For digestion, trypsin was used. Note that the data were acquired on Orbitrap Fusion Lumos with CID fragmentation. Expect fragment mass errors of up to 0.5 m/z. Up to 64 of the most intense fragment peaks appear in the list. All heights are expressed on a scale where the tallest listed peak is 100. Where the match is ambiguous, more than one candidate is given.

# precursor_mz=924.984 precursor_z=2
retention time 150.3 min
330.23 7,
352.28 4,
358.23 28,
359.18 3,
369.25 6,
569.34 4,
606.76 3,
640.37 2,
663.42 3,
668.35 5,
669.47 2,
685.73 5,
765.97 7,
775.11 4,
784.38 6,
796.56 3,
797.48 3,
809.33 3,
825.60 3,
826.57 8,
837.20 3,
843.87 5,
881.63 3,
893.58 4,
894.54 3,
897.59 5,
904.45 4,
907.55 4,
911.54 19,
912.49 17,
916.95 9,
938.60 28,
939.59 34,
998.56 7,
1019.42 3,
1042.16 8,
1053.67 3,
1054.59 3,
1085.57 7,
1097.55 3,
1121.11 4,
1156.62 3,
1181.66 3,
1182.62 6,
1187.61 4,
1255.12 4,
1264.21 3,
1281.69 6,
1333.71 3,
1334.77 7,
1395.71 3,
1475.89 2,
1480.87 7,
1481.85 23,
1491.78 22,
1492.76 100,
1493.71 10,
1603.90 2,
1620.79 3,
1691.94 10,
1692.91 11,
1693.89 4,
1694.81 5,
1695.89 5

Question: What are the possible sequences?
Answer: {"[+229.1629]-QPNVQDFQFFPPR": 0.99}

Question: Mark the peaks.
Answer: {"330.23": "a1", "352.28": "y3-NH3", "358.23": "b1", "359.18": "b1 isotope", "369.25": "y3", "569.34": "b3", "640.37": "a4", "663.42": "y5", "668.35": "b4", "669.47": "b4 isotope", "796.56": "b5", "893.58": "b6-H2O", "911.54": "b6", "916.95": "prec-NH3++", "938.60": "y7", "1053.67": "y8", "1054.59": "y8 isotope", "1181.66": "y9", "1333.71": "b9", "1480.87": "b10", "1491.78": "y12"}

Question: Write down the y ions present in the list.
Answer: y3, y5, y7, y8, y9 and y12.